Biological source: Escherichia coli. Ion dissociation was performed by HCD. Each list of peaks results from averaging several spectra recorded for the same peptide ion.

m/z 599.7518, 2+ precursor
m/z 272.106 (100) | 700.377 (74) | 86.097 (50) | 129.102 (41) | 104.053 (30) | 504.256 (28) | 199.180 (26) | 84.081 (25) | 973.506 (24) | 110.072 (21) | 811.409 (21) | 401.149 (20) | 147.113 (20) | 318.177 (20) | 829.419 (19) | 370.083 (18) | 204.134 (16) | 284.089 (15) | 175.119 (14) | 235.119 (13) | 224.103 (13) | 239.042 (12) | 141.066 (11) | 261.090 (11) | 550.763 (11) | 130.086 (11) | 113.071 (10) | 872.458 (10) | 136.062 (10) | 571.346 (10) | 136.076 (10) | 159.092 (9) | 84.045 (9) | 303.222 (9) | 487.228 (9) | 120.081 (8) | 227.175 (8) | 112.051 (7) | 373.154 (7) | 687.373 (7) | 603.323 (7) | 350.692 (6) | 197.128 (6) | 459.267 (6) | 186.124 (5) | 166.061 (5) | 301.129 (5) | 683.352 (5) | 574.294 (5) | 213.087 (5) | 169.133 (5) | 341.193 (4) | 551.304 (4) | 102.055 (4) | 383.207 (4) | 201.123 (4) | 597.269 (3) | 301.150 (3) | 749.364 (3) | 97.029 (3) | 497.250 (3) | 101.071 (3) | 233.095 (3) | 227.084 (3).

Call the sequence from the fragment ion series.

The 2+ precursor at m/z 599.7518 corresponds to a neutral mass of 1197.489 Da.

y ions in order from the C-terminus, measured from water plus a proton (19.018):
y1 147.113: +128.095 = K
y2 204.134: +57.021 = G
y3 318.177: +114.043 = N
y4 504.256: +186.079 = W
y5 603.323: +99.067 = V
y6 700.377: +97.054 = P
y7 829.419: +129.042 = E
Step from the last y ion to MH+: 369.08 = an unresolved gap

With a proton (1.007) as the starting point, the b ladder from the N-terminus reads:
b(n) 239.042: +238.035 = an unresolved gap
b(n) 370.083: +131.041 = M

Combined: <238.035>MEPVWNGK. These steps give only the mass of each gap.

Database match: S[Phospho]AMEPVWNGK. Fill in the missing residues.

238.035: S[Phospho]A, 238.035 by calculation
Calculated mass 1197.489 Da; observed 1197.489 Da.

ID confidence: 99%
Annotated peaks:
b3-H3PO4	272.106
y6	700.377
y1-H2O	129.102
imm M	104.053
y4	504.256
imm K-NH3	84.081
y7-H2O	811.409
b4-H3PO4	401.149
y1	147.113
y3	318.177
y7	829.419
b3	370.083
y2	204.134
b2	239.042
b2-H3PO4	141.066
internal ME	261.090
precursor-H3PO4 2+	550.763
y1-NH3	130.086
imm W	159.092
imm E-H2O	84.045
y4-NH3	487.228
y5	603.323
y6 2+	350.692
internal PV	197.128
y2-H2O	186.124
internal WN	301.129
y6-NH3	683.352
internal PV-CO	169.133
imm E	102.055
internal PVW	383.207
b6-H3PO4	597.269
y3-NH3	301.150
internal PVWN	497.250
internal ME-CO	233.095